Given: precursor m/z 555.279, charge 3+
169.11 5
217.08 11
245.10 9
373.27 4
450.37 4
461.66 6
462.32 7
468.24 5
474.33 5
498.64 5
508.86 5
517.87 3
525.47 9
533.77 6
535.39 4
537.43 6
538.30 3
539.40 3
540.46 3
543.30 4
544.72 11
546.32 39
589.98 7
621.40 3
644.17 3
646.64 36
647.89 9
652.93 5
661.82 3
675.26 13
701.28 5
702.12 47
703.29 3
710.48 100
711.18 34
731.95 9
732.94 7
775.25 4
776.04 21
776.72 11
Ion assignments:
621.40 → y5
525.47 → y9^2
589.98 → y10^2 +E
646.64 → y11^2 +L
710.48 → y12^2 +Q
776.04 → y13^2 +M
245.10 → b2 +IM
373.27 → b3 +Q
711.18 → b12^2
217.08 → a2
Sequences that fit:
  IMQLESHGFDYVKP 99%
PTMs: none | Matched intensity: 49%

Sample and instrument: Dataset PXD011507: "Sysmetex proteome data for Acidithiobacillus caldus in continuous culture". Taxonomy: Acidithiobacillus caldus. Experimental condition: strain: DSM 8584; genome: GCF_000175575.2; setting: axenic continuous culture, 38 °C; medium: Mackintosh basal salt medium with 5 mM potassium tetrathionate, pH 2.0. Proteins were proteolysed with trypsin. Setup: LTQ Orbitrap Elite, CID. Low-resolution MS/MS; allow 0.5 m/z on fragment masses.